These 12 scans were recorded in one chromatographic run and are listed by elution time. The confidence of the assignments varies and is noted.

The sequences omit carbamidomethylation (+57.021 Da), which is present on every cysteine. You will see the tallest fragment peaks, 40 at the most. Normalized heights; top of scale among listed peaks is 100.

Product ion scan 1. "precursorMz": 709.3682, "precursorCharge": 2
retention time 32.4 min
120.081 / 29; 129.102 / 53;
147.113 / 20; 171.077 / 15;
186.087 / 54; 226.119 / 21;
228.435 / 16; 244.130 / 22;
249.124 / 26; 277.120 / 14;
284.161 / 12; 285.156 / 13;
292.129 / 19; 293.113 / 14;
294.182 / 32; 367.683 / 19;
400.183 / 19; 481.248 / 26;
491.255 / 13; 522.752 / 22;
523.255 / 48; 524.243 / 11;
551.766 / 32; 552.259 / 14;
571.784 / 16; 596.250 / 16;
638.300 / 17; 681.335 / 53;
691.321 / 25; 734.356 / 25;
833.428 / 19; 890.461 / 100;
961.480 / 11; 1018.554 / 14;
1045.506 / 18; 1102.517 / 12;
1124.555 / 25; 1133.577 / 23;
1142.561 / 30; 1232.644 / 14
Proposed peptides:
  ANVDKPGLVDDFK, probability 0.99
Share of listed intensity explained: 40%
Residues the ladder does not order: A1-N2, P6-D11
Marked peaks: 147.113 -> y_1, 294.182 -> y_2, 890.461 -> y_8, 1018.554 -> y_9, 1133.577 -> y_10, 1232.644 -> y_11, 186.087 -> b_2, 285.156 -> b_3, 400.183 -> b_4, 1124.555 -> b_11, 129.102 -> y_1-H2O, 120.081 -> F immonium

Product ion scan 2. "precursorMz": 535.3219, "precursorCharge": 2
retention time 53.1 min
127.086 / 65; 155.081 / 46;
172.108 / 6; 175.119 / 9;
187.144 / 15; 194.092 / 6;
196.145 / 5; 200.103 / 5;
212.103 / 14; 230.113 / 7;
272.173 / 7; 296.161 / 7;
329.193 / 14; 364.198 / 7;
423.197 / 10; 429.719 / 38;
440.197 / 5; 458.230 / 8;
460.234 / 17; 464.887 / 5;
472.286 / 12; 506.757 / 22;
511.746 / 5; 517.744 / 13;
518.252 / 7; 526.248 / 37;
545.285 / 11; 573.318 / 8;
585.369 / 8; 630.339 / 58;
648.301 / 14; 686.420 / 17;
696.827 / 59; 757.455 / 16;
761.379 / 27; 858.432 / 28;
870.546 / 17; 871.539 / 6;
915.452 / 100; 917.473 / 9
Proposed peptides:
  QALATISLPR, probability 0.90
Share of listed intensity explained: 14%
Residues the ladder does not order: Q1-A2, S7-L8
Marked peaks: 175.119 -> y_1, 272.173 -> y_2, 472.286 -> y_4, 585.369 -> y_5, 686.420 -> y_6, 757.455 -> y_7, 870.546 -> y_8, 200.103 -> b_2, 296.161 -> b_3-NH3, 172.108 -> a_2

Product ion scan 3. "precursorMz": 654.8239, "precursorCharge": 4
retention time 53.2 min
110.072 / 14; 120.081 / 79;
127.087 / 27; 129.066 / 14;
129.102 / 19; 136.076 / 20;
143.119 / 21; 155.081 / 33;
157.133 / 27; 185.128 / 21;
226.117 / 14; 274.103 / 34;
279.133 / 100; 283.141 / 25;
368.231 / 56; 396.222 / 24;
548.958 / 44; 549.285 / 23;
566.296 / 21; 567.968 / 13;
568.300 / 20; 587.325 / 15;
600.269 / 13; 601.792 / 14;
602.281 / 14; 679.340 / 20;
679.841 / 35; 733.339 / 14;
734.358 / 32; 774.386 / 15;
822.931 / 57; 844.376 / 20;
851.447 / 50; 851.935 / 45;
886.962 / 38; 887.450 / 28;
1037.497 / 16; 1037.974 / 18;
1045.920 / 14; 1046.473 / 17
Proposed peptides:
  TGDLEEAQAGPGSMVHSGVHIEGPLK, probability 0.60
Marked peaks: 587.325 -> y_11^2, 822.931 -> y_16^2, 548.958 -> y_16^3, 851.447 -> y_17^2, 567.968 -> y_17^3, 886.962 -> y_18^2, 274.103 -> b_3, 844.376 -> b_8, 1037.497 -> b_21^2, 129.102 -> y_1-H2O, 226.117 -> internal-AGP, 283.141 -> internal-AGPG, 110.072 -> H immonium, 568.300 -> y_17^3 13C

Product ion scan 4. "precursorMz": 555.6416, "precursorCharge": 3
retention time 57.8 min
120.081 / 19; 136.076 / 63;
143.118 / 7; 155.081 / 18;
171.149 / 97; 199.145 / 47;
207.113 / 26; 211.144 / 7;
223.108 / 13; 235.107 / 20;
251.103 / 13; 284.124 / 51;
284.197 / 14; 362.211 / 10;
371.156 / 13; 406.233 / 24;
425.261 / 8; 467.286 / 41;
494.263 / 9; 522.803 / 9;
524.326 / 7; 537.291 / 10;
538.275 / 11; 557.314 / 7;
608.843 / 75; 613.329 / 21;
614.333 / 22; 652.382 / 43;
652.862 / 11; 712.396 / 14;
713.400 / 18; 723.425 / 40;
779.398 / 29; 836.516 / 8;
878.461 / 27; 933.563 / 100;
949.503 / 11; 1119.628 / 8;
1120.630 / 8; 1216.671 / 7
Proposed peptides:
  VVYSPGEPLAGAVHLR, probability 0.99
Share of listed intensity explained: 71%
Residues the ladder does not order: G6-E7, G11-A12, H14-R16
Marked peaks: 425.261 -> y_3, 524.326 -> y_4, 652.382 -> y_6, 723.425 -> y_7, 836.516 -> y_8, 933.563 -> y_9, 467.286 -> y_9^2, 1119.628 -> y_11, 1216.671 -> y_12, 608.843 -> y_12^2, 199.145 -> b_2, 362.211 -> b_3, 522.803 -> y_10-H2O^2, 171.149 -> a_2, 155.081 -> internal-PG, 211.144 -> internal-PL, 223.108 -> internal-YS-CO, 251.103 -> internal-YS, 284.124 -> internal-PGE, 371.156 -> internal-SPGE, 494.263 -> internal-PGEPL, 136.076 -> Y immonium, 1120.630 -> y_11 13C

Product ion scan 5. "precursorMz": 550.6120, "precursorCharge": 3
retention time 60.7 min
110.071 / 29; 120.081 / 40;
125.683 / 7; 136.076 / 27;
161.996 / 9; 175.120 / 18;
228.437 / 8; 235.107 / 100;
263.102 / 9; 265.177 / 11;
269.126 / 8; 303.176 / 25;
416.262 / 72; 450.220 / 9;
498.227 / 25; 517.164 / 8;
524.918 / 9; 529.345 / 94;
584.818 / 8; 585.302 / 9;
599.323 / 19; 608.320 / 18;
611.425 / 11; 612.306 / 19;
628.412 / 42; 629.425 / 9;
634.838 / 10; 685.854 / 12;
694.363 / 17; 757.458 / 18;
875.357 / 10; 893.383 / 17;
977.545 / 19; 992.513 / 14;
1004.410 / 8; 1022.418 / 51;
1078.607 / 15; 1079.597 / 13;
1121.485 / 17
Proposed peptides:
  DFTAHTGYEVLLQR, probability 0.99
Share of listed intensity explained: 81%
Residues the ladder does not order: D1-F2, T3-A4, G7-Y8
Marked peaks: 175.120 -> y_1, 303.176 -> y_2, 416.262 -> y_3, 529.345 -> y_4, 265.177 -> y_4^2, 628.412 -> y_5, 757.458 -> y_6, 977.545 -> y_8, 1078.607 -> y_9, 608.320 -> y_10^2, 694.363 -> y_12^2, 263.102 -> b_2, 893.383 -> b_8, 1022.418 -> b_9, 1121.485 -> b_10, 599.323 -> y_10-H2O^2, 634.838 -> y_11-H2O^2, 685.854 -> y_12-NH3^2, 875.357 -> b_8-H2O, 1004.410 -> b_9-H2O, 235.107 -> a_2, 110.071 -> H immonium, 120.081 -> F immonium, 136.076 -> Y immonium

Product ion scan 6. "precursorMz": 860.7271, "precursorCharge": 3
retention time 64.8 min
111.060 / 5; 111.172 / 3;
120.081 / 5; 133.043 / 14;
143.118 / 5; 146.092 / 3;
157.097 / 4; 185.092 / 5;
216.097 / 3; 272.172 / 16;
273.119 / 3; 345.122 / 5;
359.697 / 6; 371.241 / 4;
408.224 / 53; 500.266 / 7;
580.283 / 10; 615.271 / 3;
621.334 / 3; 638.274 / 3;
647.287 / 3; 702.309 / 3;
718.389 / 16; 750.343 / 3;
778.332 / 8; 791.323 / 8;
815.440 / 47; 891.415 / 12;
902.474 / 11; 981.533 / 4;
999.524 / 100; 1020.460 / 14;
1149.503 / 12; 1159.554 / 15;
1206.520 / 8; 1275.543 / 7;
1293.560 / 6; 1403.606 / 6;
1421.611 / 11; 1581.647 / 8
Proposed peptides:
  GIFCHYLEEGSQCPSPPSYVPR, probability 0.99
Share of listed intensity explained: 97%
Residues the ladder does not order: G1-H5, S18-Y19, P21-R22
Marked peaks: 272.172 -> y_2, 371.241 -> y_3, 621.334 -> y_5, 718.389 -> y_6, 359.697 -> y_6^2, 815.440 -> y_7, 408.224 -> y_7^2, 902.474 -> y_8, 999.524 -> y_9, 500.266 -> y_9^2, 1159.554 -> y_10, 580.283 -> y_10^2, 615.271 -> b_5, 778.332 -> b_6, 891.415 -> b_7, 1020.460 -> b_8, 1149.503 -> b_9, 1206.520 -> b_10, 1293.560 -> b_11, 647.287 -> b_11^2, 1421.611 -> b_12, 1581.647 -> b_13, 791.323 -> b_13^2, 1275.543 -> b_11-H2O, 638.274 -> b_11-H2O^2, 1403.606 -> b_12-H2O, 702.309 -> b_12-H2O^2, 143.118 -> a_2, 750.343 -> a_6, 157.097 -> internal-PS-CO, 185.092 -> internal-PS, 216.097 -> internal-SQ, 273.119 -> internal-GSQ, 345.122 -> internal-CPS, 120.081 -> F immonium, 133.043 -> C(cam) immonium

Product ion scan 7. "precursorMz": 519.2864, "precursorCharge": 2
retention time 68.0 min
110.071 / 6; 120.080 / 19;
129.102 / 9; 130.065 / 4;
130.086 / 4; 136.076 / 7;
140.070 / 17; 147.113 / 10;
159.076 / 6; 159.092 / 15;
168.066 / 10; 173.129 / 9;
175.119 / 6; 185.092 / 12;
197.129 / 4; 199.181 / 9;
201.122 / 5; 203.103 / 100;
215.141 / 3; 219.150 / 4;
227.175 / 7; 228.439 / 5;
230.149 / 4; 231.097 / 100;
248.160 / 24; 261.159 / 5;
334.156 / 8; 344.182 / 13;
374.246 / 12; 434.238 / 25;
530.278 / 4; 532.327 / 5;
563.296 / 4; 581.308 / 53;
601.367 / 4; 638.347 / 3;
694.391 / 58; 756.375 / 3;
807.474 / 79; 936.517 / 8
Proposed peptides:
  TEIIFWTK, probability 0.99
Share of listed intensity explained: 83%
Residues the ladder does not order: none
Marked peaks: 147.113 -> y_1, 248.160 -> y_2, 434.238 -> y_3, 581.308 -> y_4, 694.391 -> y_5, 807.474 -> y_6, 936.517 -> y_7, 231.097 -> b_2, 344.182 -> b_3, 129.102 -> y_1-H2O, 130.086 -> y_1-NH3, 230.149 -> y_2-H2O, 563.296 -> y_4-H2O, 203.103 -> a_2, 199.181 -> internal-II-CO, 227.175 -> internal-II, 261.159 -> internal-IF, 334.156 -> internal-FW, 374.246 -> internal-IIF, 120.080 -> F immonium, 159.092 -> W immonium

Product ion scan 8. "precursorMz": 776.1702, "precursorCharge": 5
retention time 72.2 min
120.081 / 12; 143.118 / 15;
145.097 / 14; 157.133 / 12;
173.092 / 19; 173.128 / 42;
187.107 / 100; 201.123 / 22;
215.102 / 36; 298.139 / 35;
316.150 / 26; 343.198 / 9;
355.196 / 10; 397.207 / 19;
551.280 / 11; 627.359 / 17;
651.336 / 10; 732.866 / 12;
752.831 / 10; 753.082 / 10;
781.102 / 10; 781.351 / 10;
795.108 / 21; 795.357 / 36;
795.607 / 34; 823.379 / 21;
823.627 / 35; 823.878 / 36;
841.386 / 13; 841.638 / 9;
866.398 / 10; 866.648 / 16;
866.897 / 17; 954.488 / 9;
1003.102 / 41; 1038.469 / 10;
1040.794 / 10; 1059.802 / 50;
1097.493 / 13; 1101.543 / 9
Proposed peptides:
  DVTVTAIGIGDM[+15.9949]FHETHESENLYSIACDKPQQVR, probability 0.90
Share of listed intensity explained: 60%
Residues the ladder does not order: D1-V2, V4-A6, I9-L22, S24-I25, A26-C27, D28-K29, P30-R34
Marked peaks: 627.359 -> y_5, 1101.543 -> y_9, 551.280 -> y_9^2, 651.336 -> y_11^2, 732.866 -> y_12^2, 1040.794 -> y_26^3, 1059.802 -> y_27^3, 1097.493 -> y_28^3, 215.102 -> b_2, 316.150 -> b_3, 1003.102 -> b_27^3, 298.139 -> b_3-H2O, 397.207 -> b_4-H2O, 187.107 -> a_2, 145.097 -> internal-TA-CO, 173.092 -> internal-TA, 173.128 -> internal-VT-CO, 201.123 -> internal-VT, 343.198 -> internal-TAIG, 120.081 -> F immonium

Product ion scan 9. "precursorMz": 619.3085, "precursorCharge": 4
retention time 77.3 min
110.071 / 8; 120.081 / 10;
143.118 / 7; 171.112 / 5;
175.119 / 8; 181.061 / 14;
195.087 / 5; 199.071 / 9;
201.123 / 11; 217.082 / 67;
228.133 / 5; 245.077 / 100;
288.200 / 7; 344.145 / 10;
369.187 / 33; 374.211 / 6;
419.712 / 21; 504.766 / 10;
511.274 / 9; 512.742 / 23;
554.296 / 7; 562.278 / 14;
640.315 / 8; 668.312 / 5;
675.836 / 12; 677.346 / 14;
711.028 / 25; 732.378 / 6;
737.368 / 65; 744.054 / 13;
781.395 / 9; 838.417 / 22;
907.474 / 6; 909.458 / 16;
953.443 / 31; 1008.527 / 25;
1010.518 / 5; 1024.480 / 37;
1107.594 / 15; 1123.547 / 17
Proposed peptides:
  DEVTCVGHIIGAVVADTPEHAQR, probability 0.99
Share of listed intensity explained: 81%
Residues the ladder does not order: D1-E2, C5-I9, G11-V13, A21-Q22
Marked peaks: 175.119 -> y_1, 374.211 -> y_3, 511.274 -> y_4, 640.315 -> y_5, 737.368 -> y_6, 369.187 -> y_6^2, 838.417 -> y_7, 419.712 -> y_7^2, 953.443 -> y_8, 1024.480 -> y_9, 512.742 -> y_9^2, 1123.547 -> y_10, 562.278 -> y_10^2, 675.836 -> y_13^2, 732.378 -> y_14^2, 677.346 -> y_19^3, 711.028 -> y_20^3, 744.054 -> y_21^3, 245.077 -> b_2, 344.145 -> b_3, 217.082 -> a_2, 143.118 -> internal-IG-CO, 171.112 -> internal-IG, 195.087 -> internal-GH, 201.123 -> internal-VT, 228.133 -> internal-GAV, 110.071 -> H immonium

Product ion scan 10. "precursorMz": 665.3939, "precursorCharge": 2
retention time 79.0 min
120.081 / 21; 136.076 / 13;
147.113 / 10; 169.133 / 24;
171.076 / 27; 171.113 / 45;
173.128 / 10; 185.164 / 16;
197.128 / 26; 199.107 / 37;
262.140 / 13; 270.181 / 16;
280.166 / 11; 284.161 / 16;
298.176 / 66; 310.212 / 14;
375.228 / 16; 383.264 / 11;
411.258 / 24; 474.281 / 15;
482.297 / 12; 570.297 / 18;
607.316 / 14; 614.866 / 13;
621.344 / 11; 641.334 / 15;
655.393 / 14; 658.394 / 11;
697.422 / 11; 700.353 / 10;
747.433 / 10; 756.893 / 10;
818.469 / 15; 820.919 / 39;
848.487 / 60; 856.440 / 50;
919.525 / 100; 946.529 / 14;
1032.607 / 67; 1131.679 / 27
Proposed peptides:
  TPVIAGGIFVIDK, probability 0.99
Share of listed intensity explained: 64%
Residues the ladder does not order: G6-V10
Marked peaks: 147.113 -> y_1, 262.140 -> y_2, 375.228 -> y_3, 848.487 -> y_8, 919.525 -> y_9, 1032.607 -> y_10, 1131.679 -> y_11, 614.866 -> y_12^2, 199.107 -> b_2, 298.176 -> b_3, 411.258 -> b_4, 482.297 -> b_5, 280.166 -> b_3-H2O, 171.113 -> a_2, 270.181 -> a_3, 383.264 -> a_4, 169.133 -> internal-PV-CO, 197.128 -> internal-PV, 310.212 -> internal-PVI, 120.081 -> F immonium

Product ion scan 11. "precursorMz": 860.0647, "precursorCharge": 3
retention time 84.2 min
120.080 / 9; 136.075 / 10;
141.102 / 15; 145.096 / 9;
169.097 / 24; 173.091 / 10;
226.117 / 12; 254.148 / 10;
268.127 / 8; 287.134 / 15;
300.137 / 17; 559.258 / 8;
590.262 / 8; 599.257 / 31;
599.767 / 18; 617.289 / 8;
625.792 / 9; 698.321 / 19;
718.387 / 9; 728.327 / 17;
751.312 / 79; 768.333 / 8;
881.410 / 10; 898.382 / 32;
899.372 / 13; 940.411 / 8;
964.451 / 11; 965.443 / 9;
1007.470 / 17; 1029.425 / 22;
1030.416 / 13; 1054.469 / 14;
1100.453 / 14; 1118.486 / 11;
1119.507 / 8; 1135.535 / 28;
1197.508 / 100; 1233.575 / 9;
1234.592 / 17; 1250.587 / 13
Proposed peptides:
  TANPQWNQNITLPAMFPSMCEK, probability 0.90
Share of listed intensity explained: 63%
Residues the ladder does not order: T1-A2, P4-W6, N7-Q8, I10-L12, P17-K22
Marked peaks: 751.312 -> y_6, 898.382 -> y_7, 1029.425 -> y_8, 1100.453 -> y_9, 1197.508 -> y_10, 599.257 -> y_10^2, 173.091 -> b_2, 287.134 -> b_3, 698.321 -> b_6, 940.411 -> b_8, 1054.469 -> b_9, 1250.587 -> b_11-H2O, 145.096 -> a_2, 141.102 -> internal-PA-CO, 169.097 -> internal-PA, 226.117 -> internal-PQ, 300.137 -> internal-PAM, 120.080 -> F immonium

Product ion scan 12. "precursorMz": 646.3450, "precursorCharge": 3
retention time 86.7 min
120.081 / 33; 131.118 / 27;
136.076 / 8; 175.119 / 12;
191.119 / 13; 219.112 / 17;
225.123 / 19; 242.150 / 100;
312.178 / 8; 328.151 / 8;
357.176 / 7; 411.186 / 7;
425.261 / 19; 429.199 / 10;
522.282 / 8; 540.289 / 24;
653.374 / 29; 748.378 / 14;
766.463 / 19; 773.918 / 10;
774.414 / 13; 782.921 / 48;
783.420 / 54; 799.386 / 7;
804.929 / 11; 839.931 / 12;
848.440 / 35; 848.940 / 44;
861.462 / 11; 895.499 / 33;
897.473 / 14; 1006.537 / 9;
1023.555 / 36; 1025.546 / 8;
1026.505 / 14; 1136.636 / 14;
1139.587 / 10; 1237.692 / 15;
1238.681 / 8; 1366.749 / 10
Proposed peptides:
  IQMPTETLQELLDLHR, probability 0.99
Share of listed intensity explained: 72%
Residues the ladder does not order: I1-Q2, P4-E6
Marked peaks: 175.119 -> y_1, 312.178 -> y_2, 425.261 -> y_3, 540.289 -> y_4, 653.374 -> y_5, 766.463 -> y_6, 895.499 -> y_7, 1023.555 -> y_8, 1136.636 -> y_9, 1237.692 -> y_10, 782.921 -> y_13^2, 848.440 -> y_14^2, 242.150 -> b_2, 522.282 -> y_4-H2O, 1006.537 -> y_8-NH3, 773.918 -> y_13-H2O^2, 774.414 -> y_13-NH3^2, 839.931 -> y_14-NH3^2, 225.123 -> b_2-NH3, 328.151 -> internal-PTE, 429.199 -> internal-PTET, 783.420 -> y_13^2 13C, 848.940 -> y_14^2 13C

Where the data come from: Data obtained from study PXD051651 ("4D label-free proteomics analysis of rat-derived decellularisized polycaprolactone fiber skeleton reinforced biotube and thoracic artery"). Sample: Rattus norvegicus. Recorded for this sample: material: decellularized polycaprolactone fiber reinforced biotube. Peptides were produced with trypsin as the protease. Instrument = Orbitrap Fusion; fragmentation = HCD.